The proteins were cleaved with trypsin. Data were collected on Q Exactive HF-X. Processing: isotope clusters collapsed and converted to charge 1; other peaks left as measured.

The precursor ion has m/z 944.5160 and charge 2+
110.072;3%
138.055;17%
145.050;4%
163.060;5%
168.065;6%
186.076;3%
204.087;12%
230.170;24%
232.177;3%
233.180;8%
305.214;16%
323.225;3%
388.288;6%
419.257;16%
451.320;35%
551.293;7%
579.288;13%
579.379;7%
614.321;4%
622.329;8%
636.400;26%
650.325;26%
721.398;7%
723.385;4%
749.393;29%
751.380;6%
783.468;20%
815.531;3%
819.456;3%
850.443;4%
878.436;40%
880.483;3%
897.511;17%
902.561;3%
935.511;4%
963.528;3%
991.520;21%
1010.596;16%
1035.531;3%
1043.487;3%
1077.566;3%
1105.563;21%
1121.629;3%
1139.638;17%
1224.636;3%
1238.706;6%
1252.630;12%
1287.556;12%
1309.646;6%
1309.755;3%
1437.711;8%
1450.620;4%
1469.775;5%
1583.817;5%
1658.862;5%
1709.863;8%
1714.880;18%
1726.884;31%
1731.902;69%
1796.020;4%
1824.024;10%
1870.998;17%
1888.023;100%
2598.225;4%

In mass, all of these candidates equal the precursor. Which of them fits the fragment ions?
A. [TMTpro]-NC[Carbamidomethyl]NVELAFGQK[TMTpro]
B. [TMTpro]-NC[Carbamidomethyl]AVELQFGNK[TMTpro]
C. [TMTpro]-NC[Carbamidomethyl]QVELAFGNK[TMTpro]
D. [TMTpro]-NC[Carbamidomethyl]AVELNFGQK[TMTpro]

D fits best. Matched b and y ions by option: 12 for A, 14 for B, 6 for C and 20 for D.

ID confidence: confident, 99%
Ion assignments: cleaved tag at 305.214, b1 at 419.257, y1 at 451.320, a2 at 551.293, b2 at 579.288, y2 at 579.379, a3 at 622.329, y3 at 636.400, b3 at 650.325, a4 at 721.398, b4 at 749.393, y4 at 783.468, a5 at 850.443, b5 at 878.436, y5-17 at 880.483, y5 at 897.511, precursor-18^2+ at 935.511, a6 at 963.528, b6 at 991.520, y6 at 1010.596, a7 at 1077.566, b7 at 1105.563, y7-18 at 1121.629, y7 at 1139.638, a8 at 1224.636, y8 at 1238.706, b8 at 1252.630, b9 at 1309.646, y9 at 1309.755, b10 at 1437.711, y10 at 1469.775, precursor at 1888.023